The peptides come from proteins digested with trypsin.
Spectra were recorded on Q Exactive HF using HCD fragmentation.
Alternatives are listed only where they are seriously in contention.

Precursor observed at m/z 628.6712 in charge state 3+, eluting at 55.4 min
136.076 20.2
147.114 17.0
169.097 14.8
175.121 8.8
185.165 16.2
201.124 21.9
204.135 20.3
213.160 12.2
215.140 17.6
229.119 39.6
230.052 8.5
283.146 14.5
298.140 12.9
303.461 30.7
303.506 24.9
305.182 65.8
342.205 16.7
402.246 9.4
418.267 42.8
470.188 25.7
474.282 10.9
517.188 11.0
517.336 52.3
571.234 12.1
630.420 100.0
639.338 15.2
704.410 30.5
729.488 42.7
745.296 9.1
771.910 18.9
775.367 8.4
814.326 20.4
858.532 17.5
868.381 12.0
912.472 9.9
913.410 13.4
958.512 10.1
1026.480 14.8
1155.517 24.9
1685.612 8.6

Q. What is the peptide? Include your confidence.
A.
1) IDLPAEGDTNEVIVITGK [99%]

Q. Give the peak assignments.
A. {"y1+ +K": 147.114, "y2+ +G": 204.135, "y3+ +T": 305.182, "y4+ +I": 418.267, "y5+ +V": 517.336, "y6+ +I": 630.420, "y7+ +V": 729.488, "y8+ +E": 858.532, "y15++": 771.910, "b2+ +ID": 229.119, "b3+ +L": 342.205, "b6+ +PAE": 639.338, "b10+": 1026.480, "b11+ +E": 1155.517, "a2+": 201.124, "internal-PA": 169.097, "internal-VI-CO": 185.165, "internal-VI": 213.160, "internal-IT": 215.140, "internal-PAE": 298.140, "internal-PAEGD": 470.188}